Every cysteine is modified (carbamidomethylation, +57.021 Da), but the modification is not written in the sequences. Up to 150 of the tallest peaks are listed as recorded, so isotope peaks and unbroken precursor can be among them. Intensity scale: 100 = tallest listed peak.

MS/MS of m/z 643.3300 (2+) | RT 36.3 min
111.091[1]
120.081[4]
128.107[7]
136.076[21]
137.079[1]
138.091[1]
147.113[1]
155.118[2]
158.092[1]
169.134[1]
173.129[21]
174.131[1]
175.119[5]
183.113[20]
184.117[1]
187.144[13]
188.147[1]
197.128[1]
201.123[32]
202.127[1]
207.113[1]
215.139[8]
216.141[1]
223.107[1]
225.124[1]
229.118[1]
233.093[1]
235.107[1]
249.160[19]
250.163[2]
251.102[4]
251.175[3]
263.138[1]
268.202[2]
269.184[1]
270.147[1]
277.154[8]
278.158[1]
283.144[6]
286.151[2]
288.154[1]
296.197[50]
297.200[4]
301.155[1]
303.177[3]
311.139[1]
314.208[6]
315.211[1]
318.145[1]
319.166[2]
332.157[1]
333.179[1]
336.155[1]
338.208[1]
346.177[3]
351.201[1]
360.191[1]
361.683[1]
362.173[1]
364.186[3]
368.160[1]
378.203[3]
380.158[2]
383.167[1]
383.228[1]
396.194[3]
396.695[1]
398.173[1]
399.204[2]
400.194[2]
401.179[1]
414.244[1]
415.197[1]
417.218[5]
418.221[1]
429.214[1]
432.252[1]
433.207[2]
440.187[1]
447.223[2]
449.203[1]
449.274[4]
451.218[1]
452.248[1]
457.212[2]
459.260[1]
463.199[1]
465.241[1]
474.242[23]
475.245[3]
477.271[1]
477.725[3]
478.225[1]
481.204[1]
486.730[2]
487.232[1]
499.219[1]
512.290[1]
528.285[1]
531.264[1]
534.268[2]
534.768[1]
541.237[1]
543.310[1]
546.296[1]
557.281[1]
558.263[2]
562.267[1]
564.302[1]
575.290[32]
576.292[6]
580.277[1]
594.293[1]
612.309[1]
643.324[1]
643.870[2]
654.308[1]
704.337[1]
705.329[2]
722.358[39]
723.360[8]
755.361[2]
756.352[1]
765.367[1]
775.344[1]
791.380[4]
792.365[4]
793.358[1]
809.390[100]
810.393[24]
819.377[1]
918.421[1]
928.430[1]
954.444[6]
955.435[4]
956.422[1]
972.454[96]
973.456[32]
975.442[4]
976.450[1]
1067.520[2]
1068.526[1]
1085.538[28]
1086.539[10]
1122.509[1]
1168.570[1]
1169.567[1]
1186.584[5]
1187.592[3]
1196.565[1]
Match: VTIYSFTGNQR (almost certain)
Modifications: none; Elemental formula: C57H88N16O18; Precursor error: -0.6 ppm; Cleavages seen: 10 of 10; Order taken from the database: none
Identified fragments: 175.119: y1 | 303.177: y2 | 417.218: y3 | 474.242: y4 | 575.290: y5 | 722.358: y6 | 361.683: y6^2 | 809.390: y7 | 972.454: y8 | 486.730: y8^2 | 1085.538: y9 | 1186.584: y10 | 201.123: b2 | 314.208: b3 | 477.271: b4 | 564.302: b5 | 158.092: y1-NH3 | 286.151: y2-NH3 | 400.194: y3-NH3 | 457.212: y4-NH3 | 557.281: y5-H2O | 558.263: y5-NH3 | 705.329: y6-NH3 | 791.380: y7-H2O | 792.365: y7-NH3 | 396.194: y7-H2O^2 | 954.444: y8-H2O | 955.435: y8-NH3 | 477.725: y8-H2O^2 | 1067.520: y9-H2O | 534.268: y9-H2O^2 | 1168.570: y10-H2O | 183.113: b2-H2O | 296.197: b3-H2O | 459.260: b4-H2O | 546.296: b5-H2O | 173.129: a2 | 449.274: a4 | 187.144: int TI-CO | 197.128: int TI-H2O | 207.113: int SF-CO | 215.139: int TI | 223.107: int YS-CO | 233.093: int YS-H2O | 235.107: int SF | 249.160: int IY-CO | 251.102: int YS | 277.154: int IY | 318.145: int SFT-H2O | 336.155: int SFT | 346.177: int IYS-H2O | 360.191: int TIY-H2O | 364.186: int IYS | 378.203: int TIY | 380.158: int YSF-H2O | 398.173: int YSF | 401.179: int TGNQ | 499.219: int YSFT | 120.081: imm(F) | 136.076: imm(Y) | 137.079: imm(Y) 13C | 174.131: a2 13C | 184.117: b2-H2O 13C | 188.147: int TI-CO 13C | 202.127: b2 13C | 216.141: int TI 13C | 250.163: int IY-CO 13C | 278.158: int IY 13C | 297.200: b3-H2O 13C | 315.211: b3 13C | 396.695: y7-H2O^2 13C | 418.221: y3 13C | 475.245: y4 13C | 478.225: y8-H2O^2 13C | 487.232: y8^2 13C | 534.768: y9-H2O^2 13C | 576.292: y5 13C | 723.360: y6 13C | 810.393: y7 13C | 973.456: y8 13C | 1068.526: y9-H2O 13C | 1086.539: y9 13C | 1169.567: y10-H2O 13C | 1187.592: y10 13C

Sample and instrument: Recorded for this sample: run type: standard. For these spectra the fragmentation method was HCD. Material: synthetic peptides.